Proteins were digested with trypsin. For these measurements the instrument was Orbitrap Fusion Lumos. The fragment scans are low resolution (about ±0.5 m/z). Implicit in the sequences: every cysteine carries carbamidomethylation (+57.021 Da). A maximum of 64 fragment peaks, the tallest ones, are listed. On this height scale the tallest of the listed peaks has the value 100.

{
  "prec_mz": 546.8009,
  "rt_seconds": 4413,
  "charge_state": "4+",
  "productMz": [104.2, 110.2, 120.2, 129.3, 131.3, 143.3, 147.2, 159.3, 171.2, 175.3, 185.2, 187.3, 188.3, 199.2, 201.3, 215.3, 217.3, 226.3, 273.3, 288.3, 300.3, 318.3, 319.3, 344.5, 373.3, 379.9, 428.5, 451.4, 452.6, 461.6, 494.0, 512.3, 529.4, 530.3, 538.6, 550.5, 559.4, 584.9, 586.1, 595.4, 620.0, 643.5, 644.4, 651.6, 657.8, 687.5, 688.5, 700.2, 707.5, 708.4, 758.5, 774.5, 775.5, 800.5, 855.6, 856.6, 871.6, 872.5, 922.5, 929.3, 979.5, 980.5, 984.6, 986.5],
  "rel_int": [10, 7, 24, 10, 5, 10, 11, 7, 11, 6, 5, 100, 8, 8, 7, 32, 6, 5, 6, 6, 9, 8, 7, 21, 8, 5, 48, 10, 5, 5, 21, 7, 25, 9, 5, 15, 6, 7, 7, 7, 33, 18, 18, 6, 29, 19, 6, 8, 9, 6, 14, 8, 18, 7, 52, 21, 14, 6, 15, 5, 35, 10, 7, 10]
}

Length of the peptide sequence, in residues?
Peptide length = 19 residues.

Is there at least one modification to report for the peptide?
No, there is none to report.

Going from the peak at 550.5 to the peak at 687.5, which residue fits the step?
Here the gap is 137.0, a match for histidine (H) with its residue mass of 137.1.

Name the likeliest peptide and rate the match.
1. TLISENKLDAIMPAHVIYR [0.99]

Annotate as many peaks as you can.
m/z 104.2: imm M
m/z 110.2: imm H
m/z 175.3: y1+
m/z 187.3: a2+
m/z 215.3: b2+
m/z 226.3: y3++
m/z 300.3: a3+
m/z 344.5: y5++
m/z 379.9: y6++
m/z 428.5: y7++
m/z 451.4: y3+
m/z 494.0: y8++
m/z 550.5: y4+
m/z 620.0: y16+++
m/z 643.5: y11++
m/z 657.8: y17+++
m/z 687.5: y5+
m/z 688.5: y5+ isotope
m/z 700.2: y12++
m/z 758.5: y6+
m/z 855.6: y7+
m/z 856.6: y7+ isotope
m/z 929.3: y16++
m/z 986.5: y8+